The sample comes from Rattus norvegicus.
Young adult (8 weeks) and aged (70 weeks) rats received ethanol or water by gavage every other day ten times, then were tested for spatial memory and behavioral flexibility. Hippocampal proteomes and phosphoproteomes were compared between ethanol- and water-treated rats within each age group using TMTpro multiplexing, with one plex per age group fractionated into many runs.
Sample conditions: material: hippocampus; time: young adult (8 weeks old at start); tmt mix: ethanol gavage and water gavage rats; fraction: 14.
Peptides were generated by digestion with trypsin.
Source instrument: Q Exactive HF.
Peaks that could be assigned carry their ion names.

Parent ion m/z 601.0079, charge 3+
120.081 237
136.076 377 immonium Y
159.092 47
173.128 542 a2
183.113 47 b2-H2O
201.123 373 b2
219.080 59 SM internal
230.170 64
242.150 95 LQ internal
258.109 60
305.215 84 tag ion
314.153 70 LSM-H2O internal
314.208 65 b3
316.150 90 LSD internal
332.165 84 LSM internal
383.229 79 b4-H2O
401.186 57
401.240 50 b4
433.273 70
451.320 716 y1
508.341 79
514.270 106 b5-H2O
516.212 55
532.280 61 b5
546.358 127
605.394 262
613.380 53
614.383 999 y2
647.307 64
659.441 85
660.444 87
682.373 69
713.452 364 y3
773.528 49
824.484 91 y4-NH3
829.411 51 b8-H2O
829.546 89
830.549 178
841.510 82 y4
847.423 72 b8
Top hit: SLLSMLSDLQVYK(+304.21) - 99%
Precursor error: -0.5 ppm | Cleavages seen: 9 of 12 | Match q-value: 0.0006 | Species: Rattus norvegicus | Precursor neutral mass: 1800.002 Da | Residues whose order the peaks leave open: S1-L2, L6-D8